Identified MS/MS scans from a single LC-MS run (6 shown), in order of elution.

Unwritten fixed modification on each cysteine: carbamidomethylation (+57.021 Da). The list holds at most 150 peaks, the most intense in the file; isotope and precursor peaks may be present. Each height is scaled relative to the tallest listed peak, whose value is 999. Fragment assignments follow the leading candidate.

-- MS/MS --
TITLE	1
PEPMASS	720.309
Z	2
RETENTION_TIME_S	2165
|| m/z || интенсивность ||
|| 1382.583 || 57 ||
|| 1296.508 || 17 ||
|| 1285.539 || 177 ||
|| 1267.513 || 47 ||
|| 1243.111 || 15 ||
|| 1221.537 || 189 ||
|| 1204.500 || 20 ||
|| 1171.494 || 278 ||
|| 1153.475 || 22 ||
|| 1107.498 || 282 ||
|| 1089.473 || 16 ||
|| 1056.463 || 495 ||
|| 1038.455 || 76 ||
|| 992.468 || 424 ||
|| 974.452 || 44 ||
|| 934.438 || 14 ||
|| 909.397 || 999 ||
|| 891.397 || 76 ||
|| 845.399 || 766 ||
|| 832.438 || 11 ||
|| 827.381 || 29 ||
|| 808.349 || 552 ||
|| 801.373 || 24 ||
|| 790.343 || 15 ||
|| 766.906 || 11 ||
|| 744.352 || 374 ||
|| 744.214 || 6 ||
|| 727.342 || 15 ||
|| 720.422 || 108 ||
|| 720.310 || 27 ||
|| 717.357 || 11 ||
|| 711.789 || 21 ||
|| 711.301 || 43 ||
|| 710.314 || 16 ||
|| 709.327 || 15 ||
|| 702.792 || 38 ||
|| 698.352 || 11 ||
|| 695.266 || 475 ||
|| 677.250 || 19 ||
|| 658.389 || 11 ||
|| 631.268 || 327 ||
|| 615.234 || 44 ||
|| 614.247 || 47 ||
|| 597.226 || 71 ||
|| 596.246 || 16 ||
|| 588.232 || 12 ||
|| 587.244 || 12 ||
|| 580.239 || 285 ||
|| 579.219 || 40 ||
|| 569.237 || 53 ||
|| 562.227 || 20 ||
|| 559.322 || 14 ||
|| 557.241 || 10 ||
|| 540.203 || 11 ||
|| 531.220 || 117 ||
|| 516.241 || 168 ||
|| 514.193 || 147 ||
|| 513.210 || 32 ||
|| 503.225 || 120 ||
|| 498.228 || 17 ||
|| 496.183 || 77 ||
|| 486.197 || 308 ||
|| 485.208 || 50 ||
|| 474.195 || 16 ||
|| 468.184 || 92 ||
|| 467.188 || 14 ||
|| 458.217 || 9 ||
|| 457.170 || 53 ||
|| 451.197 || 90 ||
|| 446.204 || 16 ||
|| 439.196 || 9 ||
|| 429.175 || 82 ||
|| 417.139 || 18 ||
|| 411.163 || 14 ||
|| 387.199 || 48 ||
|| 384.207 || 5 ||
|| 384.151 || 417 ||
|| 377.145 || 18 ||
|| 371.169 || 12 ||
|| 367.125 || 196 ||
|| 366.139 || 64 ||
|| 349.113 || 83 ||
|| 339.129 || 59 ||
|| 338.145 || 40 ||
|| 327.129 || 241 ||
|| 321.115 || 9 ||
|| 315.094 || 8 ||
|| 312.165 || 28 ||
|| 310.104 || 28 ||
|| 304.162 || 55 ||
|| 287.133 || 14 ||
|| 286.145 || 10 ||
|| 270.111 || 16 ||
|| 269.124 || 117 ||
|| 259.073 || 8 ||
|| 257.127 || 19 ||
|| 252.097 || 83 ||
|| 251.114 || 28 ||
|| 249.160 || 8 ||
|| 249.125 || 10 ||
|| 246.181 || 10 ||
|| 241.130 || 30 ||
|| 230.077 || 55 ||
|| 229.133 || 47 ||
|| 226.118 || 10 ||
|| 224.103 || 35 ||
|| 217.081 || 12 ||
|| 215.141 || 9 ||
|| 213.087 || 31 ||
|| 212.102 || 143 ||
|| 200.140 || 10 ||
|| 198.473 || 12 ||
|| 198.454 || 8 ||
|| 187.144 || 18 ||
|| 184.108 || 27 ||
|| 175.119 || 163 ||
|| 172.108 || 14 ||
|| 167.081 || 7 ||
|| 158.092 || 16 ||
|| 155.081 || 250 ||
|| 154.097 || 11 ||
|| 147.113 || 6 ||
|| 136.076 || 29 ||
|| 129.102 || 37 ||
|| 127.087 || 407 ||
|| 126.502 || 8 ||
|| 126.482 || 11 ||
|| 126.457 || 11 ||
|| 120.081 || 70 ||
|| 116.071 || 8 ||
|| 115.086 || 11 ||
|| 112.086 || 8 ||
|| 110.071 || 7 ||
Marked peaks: 175.119 [y1]; 304.162 [y2]; 451.197 [y3]; 580.239 [y4]; 695.266 [y5]; 808.349 [y6]; 909.397 [y7]; 1056.463 [y8]; 1171.494 [y9]; 1285.539 [y10]; 1382.583 [y11]; 155.081 [b2]; 269.124 [b3]; 384.151 [b4]; 531.220 [b5]; 158.092 [y1-NH3]; 287.133 [y2-NH3]; 387.199 [y3-CH4SO]; 516.241 [y4-CH4SO]; 562.227 [y4-H2O]; 631.268 [y5-CH4SO]; 677.250 [y5-H2O]; 744.352 [y6-CH4SO]; 790.343 [y6-H2O]; 845.399 [y7-CH4SO]; 992.468 [y8-CH4SO]; 1038.455 [y8-H2O]; 1107.498 [y9-CH4SO]; 1153.475 [y9-H2O]; 1221.537 [y10-CH4SO]; 251.114 [b3-H2O]; 252.097 [b3-NH3]; 366.139 [b4-H2O]; 367.125 [b4-NH3]; 513.210 [b5-H2O]; 514.193 [b5-NH3]; 727.342 [b7-H2O]; 127.087 [a2]; 241.130 [a3]; 503.225 [a5]; 711.301 [precursor-H2O^2]; 711.789 [precursor-NH3^2]; 720.310 [precursor^2]; 184.108 [internal PN-CO]; 187.144 [internal TL-CO]; 212.102 [internal PN]; 215.141 [internal TL]; 230.077 [internal ND]; 249.125 [internal FT]; 327.129 [internal PND]; 377.145 [internal NDF]; 474.195 [internal PNDF]; 112.086 [imm R-NH3]; 120.081 [imm F]
Hits:
1. GPNDFTLDEM[Oxidation]ER: 99%
Formula: C59H90N16O24S
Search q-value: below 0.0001

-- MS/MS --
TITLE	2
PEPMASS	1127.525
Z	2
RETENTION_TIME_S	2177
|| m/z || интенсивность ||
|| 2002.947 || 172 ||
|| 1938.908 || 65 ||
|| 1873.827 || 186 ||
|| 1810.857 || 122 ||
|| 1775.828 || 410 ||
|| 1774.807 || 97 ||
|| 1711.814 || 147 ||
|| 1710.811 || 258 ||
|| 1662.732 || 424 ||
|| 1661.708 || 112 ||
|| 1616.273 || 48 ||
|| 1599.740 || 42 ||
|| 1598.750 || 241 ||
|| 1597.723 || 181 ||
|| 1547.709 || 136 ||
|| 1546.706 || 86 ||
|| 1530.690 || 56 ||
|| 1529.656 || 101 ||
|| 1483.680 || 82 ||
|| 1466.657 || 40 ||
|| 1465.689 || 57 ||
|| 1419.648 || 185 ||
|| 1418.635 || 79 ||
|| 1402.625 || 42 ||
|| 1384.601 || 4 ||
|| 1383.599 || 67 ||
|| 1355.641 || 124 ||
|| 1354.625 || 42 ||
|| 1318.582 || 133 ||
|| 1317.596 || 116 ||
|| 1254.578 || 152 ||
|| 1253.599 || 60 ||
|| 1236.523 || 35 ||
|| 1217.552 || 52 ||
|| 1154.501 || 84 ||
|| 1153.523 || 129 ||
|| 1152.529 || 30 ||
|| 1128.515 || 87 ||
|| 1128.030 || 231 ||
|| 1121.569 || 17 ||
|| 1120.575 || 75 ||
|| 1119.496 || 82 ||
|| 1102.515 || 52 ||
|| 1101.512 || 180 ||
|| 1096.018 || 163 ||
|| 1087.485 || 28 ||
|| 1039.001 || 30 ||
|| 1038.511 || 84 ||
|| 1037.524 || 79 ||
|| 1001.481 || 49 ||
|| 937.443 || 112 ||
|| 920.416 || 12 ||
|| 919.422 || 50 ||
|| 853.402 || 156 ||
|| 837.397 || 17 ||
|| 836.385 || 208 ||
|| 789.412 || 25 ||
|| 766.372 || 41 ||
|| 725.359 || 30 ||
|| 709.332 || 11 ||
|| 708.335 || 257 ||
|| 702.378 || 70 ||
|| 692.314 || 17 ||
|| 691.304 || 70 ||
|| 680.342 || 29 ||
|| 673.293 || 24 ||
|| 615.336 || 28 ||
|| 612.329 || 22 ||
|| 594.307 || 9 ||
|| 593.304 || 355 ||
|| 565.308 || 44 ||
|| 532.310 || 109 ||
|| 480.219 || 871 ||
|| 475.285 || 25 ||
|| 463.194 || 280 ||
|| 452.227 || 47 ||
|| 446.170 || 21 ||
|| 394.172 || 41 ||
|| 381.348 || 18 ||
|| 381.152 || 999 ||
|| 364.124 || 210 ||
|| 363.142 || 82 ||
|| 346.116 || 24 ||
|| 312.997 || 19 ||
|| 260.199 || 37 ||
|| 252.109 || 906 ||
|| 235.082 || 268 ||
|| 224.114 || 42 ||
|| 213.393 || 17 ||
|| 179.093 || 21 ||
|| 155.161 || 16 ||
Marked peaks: 260.199 [y2]; 475.285 [y4]; 532.310 [y5]; 766.372 [y7]; 853.402 [y8]; 1101.512 [y10]; 1317.596 [y12]; 1418.635 [y13]; 1546.706 [y14]; 1661.708 [y15]; 1774.807 [y16]; 2002.947 [y18]; 252.109 [b2]; 381.152 [b3]; 480.219 [b4]; 593.304 [b5]; 708.335 [b6]; 836.385 [b7]; 937.443 [b8]; 1153.523 [b10]; 1254.578 [b11]; 702.378 [y7-CH4SO]; 789.412 [y8-CH4SO]; 1037.524 [y10-CH4SO]; 1253.599 [y12-CH4SO]; 1529.656 [y14-NH3]; 1597.723 [y15-CH4SO]; 1710.811 [y16-CH4SO]; 235.082 [b2-NH3]; 363.142 [b3-H2O]; 364.124 [b3-NH3]; 463.194 [b4-NH3]; 691.304 [b6-NH3]; 919.422 [b8-H2O]; 1383.599 [b12-H2O]; 224.114 [a2]; 452.227 [a4]; 565.308 [a5]; 594.307 [b5 M+1]; 692.314 [b6-NH3 M+1]; 709.332 [b6 M+1]; 1102.515 [y10 M+1]; 1384.601 [b12-H2O M+1]; 1547.709 [y14 M+1]; 1711.814 [y16-CH4SO M+1]
Hits:
1. NHEVIDQTTDTFSSM[Oxidation]GSQLK: 90%
Formula: C93H148N26O37S
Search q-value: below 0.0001

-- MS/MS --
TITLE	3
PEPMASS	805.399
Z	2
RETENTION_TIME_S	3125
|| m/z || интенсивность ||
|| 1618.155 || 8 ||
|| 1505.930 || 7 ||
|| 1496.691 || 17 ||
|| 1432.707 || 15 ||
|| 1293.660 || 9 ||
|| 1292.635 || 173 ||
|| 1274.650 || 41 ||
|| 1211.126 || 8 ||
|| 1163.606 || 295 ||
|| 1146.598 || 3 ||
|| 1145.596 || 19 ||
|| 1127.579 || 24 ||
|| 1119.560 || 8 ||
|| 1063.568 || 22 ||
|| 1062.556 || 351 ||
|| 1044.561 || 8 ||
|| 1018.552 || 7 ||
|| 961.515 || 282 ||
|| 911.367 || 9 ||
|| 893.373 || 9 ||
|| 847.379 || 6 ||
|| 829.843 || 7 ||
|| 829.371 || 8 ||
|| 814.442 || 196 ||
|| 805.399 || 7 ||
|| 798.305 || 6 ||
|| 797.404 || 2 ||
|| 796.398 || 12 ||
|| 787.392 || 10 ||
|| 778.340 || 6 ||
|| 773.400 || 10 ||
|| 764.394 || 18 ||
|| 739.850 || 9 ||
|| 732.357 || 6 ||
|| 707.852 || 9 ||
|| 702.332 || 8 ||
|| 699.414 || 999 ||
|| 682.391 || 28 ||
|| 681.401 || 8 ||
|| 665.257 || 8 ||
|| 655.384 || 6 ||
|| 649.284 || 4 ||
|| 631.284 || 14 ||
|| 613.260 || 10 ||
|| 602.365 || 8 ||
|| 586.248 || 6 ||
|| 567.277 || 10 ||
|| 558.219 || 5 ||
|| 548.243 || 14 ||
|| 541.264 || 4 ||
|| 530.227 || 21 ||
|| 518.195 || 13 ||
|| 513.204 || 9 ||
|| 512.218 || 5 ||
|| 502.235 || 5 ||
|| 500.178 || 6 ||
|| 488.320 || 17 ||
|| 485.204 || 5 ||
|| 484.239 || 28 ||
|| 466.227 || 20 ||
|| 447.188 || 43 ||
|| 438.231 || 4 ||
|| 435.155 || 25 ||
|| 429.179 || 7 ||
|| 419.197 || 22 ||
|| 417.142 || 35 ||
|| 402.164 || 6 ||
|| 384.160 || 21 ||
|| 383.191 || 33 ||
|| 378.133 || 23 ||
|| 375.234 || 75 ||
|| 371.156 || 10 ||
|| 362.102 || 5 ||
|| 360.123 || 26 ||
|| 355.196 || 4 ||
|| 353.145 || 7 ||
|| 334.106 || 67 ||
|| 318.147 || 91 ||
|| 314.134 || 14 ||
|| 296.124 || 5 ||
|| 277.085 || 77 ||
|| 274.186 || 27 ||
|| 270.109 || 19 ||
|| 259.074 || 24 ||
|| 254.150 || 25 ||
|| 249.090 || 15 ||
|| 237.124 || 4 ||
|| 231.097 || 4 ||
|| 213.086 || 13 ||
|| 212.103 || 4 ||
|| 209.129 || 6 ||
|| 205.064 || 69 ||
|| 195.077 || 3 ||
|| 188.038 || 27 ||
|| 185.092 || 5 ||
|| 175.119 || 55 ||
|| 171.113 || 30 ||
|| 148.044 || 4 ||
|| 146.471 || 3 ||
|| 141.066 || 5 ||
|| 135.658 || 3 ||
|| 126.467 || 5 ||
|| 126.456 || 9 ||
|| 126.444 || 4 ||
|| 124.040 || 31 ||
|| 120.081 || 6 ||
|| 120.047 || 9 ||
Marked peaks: 175.119 [y1]; 274.186 [y2]; 375.234 [y3]; 488.320 [y4]; 602.365 [y5]; 699.414 [y6]; 814.442 [y7]; 961.515 [y8]; 1062.556 [y9]; 1163.606 [y10]; 1292.635 [y11]; 1496.691 [y13]; 171.113 [b2]; 318.147 [b3]; 447.188 [b4]; 548.243 [b5]; 649.284 [b6]; 911.367 [b8]; 681.401 [y6-H2O]; 682.391 [y6-NH3]; 1044.561 [y9-H2O]; 1145.596 [y10-H2O]; 1274.650 [y11-H2O]; 1432.707 [y13-CH4SO]; 739.850 [y13-H2O^2]; 254.150 [b3-CH4SO]; 383.191 [b4-CH4SO]; 429.179 [b4-H2O]; 484.239 [b5-CH4SO]; 530.227 [b5-H2O]; 631.284 [b6-H2O]; 732.357 [b7-CH4SO]; 778.340 [b7-H2O]; 847.379 [b8-CH4SO]; 893.373 [b8-H2O]; 419.197 [a4]; 773.400 [precursor-CH4SO^2]; 796.398 [precursor-H2O^2]; 805.399 [precursor^2]; 185.092 [internal DP-CO]; 205.064 [internal GM[Oxidation]]; 212.103 [internal PN]; 213.086 [internal DP]; 231.097 [internal ET]; 249.090 [internal M[Oxidation]E-CO]; 259.074 [internal M[Oxidation]E-H2O]; 277.085 [internal M[Oxidation]E]; 334.106 [internal GM[Oxidation]E]; 360.123 [internal M[Oxidation]ET-H2O]; 378.133 [internal M[Oxidation]ET]; 435.155 [internal GM[Oxidation]ET]; 120.081 [imm F]; 1063.568 [y9 M+1]; 1146.598 [y10-H2O M+1]
Hits:
1. IGM[Oxidation]ETTFDPNLTVR: 99%
Formula: C69H112N18O24S
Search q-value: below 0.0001

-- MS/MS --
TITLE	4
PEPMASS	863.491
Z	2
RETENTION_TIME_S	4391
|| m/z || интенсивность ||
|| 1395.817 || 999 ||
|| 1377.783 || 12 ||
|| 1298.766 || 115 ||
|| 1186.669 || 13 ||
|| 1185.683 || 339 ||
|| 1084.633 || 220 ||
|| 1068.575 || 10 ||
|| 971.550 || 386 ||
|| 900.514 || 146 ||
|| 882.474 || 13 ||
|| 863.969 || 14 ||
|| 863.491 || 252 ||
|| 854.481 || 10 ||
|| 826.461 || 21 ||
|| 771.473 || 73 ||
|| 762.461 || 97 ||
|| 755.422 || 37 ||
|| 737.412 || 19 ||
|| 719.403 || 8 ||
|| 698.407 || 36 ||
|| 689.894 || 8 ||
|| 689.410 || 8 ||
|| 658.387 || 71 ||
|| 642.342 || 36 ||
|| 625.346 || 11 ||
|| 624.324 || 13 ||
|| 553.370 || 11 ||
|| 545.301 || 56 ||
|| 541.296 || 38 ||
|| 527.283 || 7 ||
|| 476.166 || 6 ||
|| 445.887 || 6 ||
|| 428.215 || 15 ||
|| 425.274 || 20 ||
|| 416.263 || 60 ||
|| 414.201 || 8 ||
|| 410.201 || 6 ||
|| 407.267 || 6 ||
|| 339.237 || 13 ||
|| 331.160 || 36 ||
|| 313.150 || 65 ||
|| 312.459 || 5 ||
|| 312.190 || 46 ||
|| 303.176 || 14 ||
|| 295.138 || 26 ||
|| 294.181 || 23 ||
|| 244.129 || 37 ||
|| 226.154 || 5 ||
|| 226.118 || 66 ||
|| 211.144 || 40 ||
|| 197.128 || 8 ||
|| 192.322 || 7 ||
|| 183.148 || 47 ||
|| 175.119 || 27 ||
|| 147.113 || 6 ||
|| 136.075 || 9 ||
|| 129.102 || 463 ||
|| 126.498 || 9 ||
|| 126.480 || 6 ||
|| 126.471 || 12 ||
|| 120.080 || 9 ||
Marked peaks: 175.119 [y1]; 303.176 [y2]; 416.263 [y3]; 545.301 [y4]; 658.387 [y5]; 771.473 [y6]; 900.514 [y7]; 971.550 [y8]; 1084.633 [y9]; 1185.683 [y10]; 1298.766 [y11]; 1395.817 [y12]; 698.407 [y12^2]; 762.461 [y13^2]; 331.160 [b3]; 428.215 [b4]; 541.296 [b5]; 642.342 [b6]; 755.422 [b7]; 826.461 [b8]; 689.410 [y12-H2O^2]; 689.894 [y12-NH3^2]; 313.150 [b3-H2O]; 410.201 [b4-H2O]; 737.412 [b7-H2O]; 854.481 [precursor-H2O^2]; 863.491 [precursor^2]; 183.148 [internal PL-CO]; 211.144 [internal PL]; 226.154 [internal KP]; 244.129 [internal DK]; 294.181 [internal PLT-H2O]; 312.190 [internal PLT]; 339.237 [internal KPL]; 425.274 [internal PLTI]
Hits:
1. SDKPLTIAEILELQR: 99%
Formula: C76H132N20O25
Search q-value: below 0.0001

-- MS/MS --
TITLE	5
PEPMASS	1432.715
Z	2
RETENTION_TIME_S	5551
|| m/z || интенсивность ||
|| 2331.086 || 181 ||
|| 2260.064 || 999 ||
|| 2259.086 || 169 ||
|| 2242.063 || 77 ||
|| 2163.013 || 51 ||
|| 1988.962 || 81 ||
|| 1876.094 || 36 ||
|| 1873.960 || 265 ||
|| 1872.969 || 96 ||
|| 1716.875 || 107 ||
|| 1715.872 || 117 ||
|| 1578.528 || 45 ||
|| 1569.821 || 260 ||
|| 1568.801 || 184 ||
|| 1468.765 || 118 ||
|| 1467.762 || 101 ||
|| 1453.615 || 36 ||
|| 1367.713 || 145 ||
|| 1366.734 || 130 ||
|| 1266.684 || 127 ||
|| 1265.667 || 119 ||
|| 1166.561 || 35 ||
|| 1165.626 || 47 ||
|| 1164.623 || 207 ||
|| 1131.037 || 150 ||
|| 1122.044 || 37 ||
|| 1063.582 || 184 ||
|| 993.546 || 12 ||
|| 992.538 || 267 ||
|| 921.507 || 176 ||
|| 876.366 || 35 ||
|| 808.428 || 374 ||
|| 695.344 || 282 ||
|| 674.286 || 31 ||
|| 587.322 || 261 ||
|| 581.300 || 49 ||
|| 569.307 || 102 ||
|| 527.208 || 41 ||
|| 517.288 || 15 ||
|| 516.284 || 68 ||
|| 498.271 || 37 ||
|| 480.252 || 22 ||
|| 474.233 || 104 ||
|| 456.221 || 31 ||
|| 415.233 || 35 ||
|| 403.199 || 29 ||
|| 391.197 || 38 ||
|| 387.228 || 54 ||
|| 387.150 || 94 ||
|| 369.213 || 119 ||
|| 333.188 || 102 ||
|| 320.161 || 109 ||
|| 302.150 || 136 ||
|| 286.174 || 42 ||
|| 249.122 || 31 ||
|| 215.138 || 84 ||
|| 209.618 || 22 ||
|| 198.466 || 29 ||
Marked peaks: 333.188 [y3]; 480.252 [y4]; 581.300 [y5]; 695.344 [y6]; 808.428 [y7]; 921.507 [y8]; 992.538 [y9]; 1063.582 [y10]; 1164.623 [y11]; 1265.667 [y12]; 1366.734 [y13]; 1467.762 [y14]; 1568.801 [y15]; 1715.872 [y16]; 1873.960 [y18]; 1988.962 [y19]; 2163.013 [y21]; 2260.064 [y22]; 2331.086 [y23]; 215.138 [b2]; 286.174 [b3]; 387.228 [b4]; 2242.063 [y22-H2O]; 1122.044 [y22-NH3^2]; 369.213 [b4-H2O]; 516.284 [b5-H2O]; 587.322 [b6-H2O]; 249.122 [internal TF]; 302.150 [internal ATF-H2O]; 320.161 [internal ATF]; 387.150 [internal PSSD]; 391.197 [internal ATFA]; 517.288 [b5-H2O M+1]; 993.546 [y9 M+1]; 1165.626 [y11 M+1]; 1468.765 [y14 M+1]; 1716.875 [y16 M+1]
Hits:
1. TIATFAPSSDGTFTTTTTAAIINTFGTR: 99%
Formula: C126H198N32O44
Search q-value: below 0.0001

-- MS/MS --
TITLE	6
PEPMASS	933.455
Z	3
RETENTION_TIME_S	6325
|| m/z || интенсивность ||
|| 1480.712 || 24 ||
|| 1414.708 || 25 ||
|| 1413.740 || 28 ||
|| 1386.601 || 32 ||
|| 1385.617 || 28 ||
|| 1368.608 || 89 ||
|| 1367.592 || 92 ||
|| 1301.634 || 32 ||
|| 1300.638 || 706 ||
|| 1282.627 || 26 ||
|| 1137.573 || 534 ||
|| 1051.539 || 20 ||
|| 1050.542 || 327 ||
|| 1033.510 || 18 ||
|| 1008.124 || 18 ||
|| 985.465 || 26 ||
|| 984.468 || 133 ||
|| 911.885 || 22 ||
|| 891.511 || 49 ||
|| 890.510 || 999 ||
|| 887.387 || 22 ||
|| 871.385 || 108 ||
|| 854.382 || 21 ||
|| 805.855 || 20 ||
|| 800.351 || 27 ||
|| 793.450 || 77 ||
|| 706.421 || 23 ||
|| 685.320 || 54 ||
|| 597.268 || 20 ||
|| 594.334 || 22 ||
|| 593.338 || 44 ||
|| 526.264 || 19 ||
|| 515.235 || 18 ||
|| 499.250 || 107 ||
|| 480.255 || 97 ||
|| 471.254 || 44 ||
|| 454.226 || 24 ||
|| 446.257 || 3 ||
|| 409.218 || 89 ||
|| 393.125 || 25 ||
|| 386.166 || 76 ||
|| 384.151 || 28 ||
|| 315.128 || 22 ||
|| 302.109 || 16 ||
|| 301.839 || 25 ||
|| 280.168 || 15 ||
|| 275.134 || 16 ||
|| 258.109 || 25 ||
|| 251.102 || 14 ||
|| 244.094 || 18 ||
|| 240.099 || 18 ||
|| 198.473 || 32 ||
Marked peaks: 409.218 [y3]; 480.255 [y4]; 593.338 [y5]; 706.421 [y6]; 793.450 [y7]; 890.510 [y8]; 1050.542 [y9]; 1137.573 [y10]; 1300.638 [y11]; 1413.740 [y12]; 258.109 [b3]; 386.166 [b4]; 499.250 [b5]; 685.320 [b6]; 800.351 [b7]; 871.385 [b8]; 984.468 [b9]; 1385.617 [b13]; 1033.510 [y9-NH3]; 1282.627 [y11-H2O]; 240.099 [b3-H2O]; 854.382 [b8-NH3]; 1367.592 [b13-H2O]; 1480.712 [b14-H2O]; 471.254 [a5]; 244.094 [internal QD]; 251.102 [internal YS]; 315.128 [internal GEQ]; 891.511 [y8 M+1]; 985.465 [b9 M+1]; 1051.539 [y9 M+1]; 1301.634 [y11 M+1]
Hits:
1. AGEQIWDAIQDGTIYSCPSLLASFR: 99%
Formula: C124H188N32O40S
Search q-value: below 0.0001

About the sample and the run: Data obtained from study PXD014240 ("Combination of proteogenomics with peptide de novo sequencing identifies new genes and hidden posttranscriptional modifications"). Organism of origin: Sordaria macrospora. Sample details: strain: R19027 (wild type); genotype: wild type; genome: PRJNA391581; material: mycelium; time: 7 days; medium: BMM liquid medium; method: trypsin digestion, pH 8. Protease for the digest: trypsin.